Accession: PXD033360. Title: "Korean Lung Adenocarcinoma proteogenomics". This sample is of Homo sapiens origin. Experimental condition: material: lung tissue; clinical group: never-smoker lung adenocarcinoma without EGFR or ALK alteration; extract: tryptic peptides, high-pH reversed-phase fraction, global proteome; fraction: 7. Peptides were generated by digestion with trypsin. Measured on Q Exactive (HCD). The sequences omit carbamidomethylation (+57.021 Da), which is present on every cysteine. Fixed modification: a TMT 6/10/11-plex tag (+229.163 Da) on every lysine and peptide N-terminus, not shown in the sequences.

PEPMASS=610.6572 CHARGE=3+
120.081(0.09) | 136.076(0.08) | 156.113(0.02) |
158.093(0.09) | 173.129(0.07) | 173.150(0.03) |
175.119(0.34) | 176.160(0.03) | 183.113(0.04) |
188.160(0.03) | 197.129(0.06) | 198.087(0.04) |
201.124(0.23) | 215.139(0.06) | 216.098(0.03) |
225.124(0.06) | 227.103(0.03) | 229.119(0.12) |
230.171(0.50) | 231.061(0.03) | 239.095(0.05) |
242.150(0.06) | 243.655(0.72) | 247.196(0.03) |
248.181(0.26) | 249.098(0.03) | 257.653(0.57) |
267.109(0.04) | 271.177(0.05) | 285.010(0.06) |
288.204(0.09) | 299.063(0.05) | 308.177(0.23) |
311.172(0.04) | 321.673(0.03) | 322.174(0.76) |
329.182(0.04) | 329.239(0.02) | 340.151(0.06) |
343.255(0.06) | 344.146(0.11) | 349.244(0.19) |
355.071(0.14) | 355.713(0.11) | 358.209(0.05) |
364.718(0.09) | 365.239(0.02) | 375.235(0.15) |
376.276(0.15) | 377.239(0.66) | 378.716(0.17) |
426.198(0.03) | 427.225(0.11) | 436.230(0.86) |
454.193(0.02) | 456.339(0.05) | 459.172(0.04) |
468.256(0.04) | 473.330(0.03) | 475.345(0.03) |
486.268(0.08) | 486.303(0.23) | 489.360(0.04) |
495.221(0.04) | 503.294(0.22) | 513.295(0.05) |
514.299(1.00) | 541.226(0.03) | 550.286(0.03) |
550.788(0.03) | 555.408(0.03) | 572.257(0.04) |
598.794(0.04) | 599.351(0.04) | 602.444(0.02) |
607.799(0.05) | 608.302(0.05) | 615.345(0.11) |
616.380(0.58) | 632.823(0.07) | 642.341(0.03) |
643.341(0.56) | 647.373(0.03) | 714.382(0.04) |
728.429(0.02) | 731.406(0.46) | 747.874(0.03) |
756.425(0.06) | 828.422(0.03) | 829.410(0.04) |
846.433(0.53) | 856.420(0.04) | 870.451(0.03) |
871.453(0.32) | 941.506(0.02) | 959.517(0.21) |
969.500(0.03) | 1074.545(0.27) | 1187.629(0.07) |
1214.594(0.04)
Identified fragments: 120.081 F immonium, 158.093 y1-NH3, 173.129 internal SI-CO, 175.119 y1, 183.113 internal SI-H2O, 198.087 internal QS-H2O, 201.124 internal SI, 216.098 internal QS, 229.119 internal LD, 230.171 cleaved tag, 231.061 internal DD, 242.150 internal LQ, 257.653 b2²⁺, 267.109 internal HQ(+0.98), 271.177 y2-NH3, 288.204 y2, 311.172 internal LQS-H2O, 322.174 b3²⁺, 329.182 internal LQS, 344.146 internal DID, 349.244 a1, 358.209 y3-NH3, 375.235 y3, 377.239 b1, 378.716 b4²⁺, 427.225 b5-H2O²⁺, 436.230 b5²⁺, 459.172 internal DIDD, 486.268 y4-NH3, 486.303 a2, 495.221 internal HQ(+0.98)LD, 503.294 y4, 514.299 b2, 550.286 b7²⁺, 550.788 b7²⁺ isotope, 598.794 b8-H2O²⁺, 599.351 y5-NH3, 607.799 b8²⁺, 608.302 b8²⁺ isotope, 615.345 a3, 616.380 y5, 643.341 b3, 714.382 y6-NH3, 728.429 a4, 731.406 y6, 756.425 b4, 828.422 b12²⁺, 829.410 y7-NH3, 846.433 y7, 871.453 b5, 941.506 y8-H2O, 959.517 y8, 1074.545 y9, 1187.629 y10, 1214.594 b8
Best match: FHQ(+0.98)LDIDDLQSIR
Match probability: 99%
Monoisotopic mass: 1828.9522 Da; Error: -1.3 ppm; Bonds covered: 12 of 12; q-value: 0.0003